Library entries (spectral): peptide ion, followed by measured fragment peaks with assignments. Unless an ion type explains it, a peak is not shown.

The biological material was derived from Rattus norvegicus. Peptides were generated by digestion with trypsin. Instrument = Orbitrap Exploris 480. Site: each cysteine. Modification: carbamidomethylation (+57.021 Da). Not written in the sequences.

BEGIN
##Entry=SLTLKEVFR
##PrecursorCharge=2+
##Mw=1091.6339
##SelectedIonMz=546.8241
peak_mz      int          ion
120.08       25.9         immonium F
173.13       100.0        a2
175.12       29.8         y1
201.12       28.6         b2
284.16       8.9          b3-18
302.17       8.4          b3
339.70       4.1          y5^2
357.21       3.7          int(KEV)
421.26       4.7          y3
446.77       13.3         y7^2
537.82       4.0          precursor-18^2
550.30       19.4         y4
678.39       28.2         y5
791.48       16.5         y6
892.53       28.3         y7
END
Conf.: secure, 99%

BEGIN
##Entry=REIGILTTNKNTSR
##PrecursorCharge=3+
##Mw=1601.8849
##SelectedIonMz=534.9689
peak_mz      int          ion
175.12       61.4         y1
262.15       16.0         y2
360.19       15.9         y6^2
456.26       31.3         b4
477.24       46.8         y4
529.30       44.0         precursor-17^3
541.35       20.7         a5
569.34       100.0        b5
605.34       31.3         y5
654.43       19.9         a6
682.42       51.8         b6
719.38       43.2         y6
783.47       18.4         b7
820.43       54.0         y7
921.47       58.3         y8
END
Conf.: secure, 99%

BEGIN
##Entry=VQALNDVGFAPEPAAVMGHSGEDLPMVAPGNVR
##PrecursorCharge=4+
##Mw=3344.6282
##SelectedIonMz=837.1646
peak_mz      int          ion
120.08       36.2         immonium F
169.10       7.1          int(AP)
175.12       9.1          y1
199.11       11.7         int(PE-28)
201.11       16.8         int(PM-28)
211.14       4.7          int(LP)
215.10       6.0          int(DV)
227.10       19.4         int(PE)
228.13       15.7         b2
229.10       16.6         int(PM)
240.13       7.8          int(PAA)
299.17       14.8         b3
328.17       8.2          int(PMV)
339.20       4.7          int(PAAV)
445.25       5.3          y4
542.30       100.0        y5
613.34       51.4         y6
641.33       8.2          b6
712.41       39.4         y7
740.40       5.6          b7
797.41       9.2          b8
843.45       20.3         y8
940.50       58.4         y9
996.49       4.6          b20^2
1015.52      8.8          b10
1441.72      6.1          y14
1635.79      5.1          y16
1766.82      5.2          y17
END
Conf.: secure, 99%

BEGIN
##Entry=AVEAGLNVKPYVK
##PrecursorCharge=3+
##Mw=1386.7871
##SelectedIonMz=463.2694
peak_mz      int          ion
129.10       92.4         y1-18
136.08       100.0        immonium Y
143.12       87.0         a2
147.11       42.1         y1
171.11       25.9         b2
246.18       8.0          y2
506.30       18.6         y4
634.39       8.3          y5
847.50       10.5         y7
1017.61      8.0          y9
1199.68      6.8          y11-18
END
Conf.: secure, 99%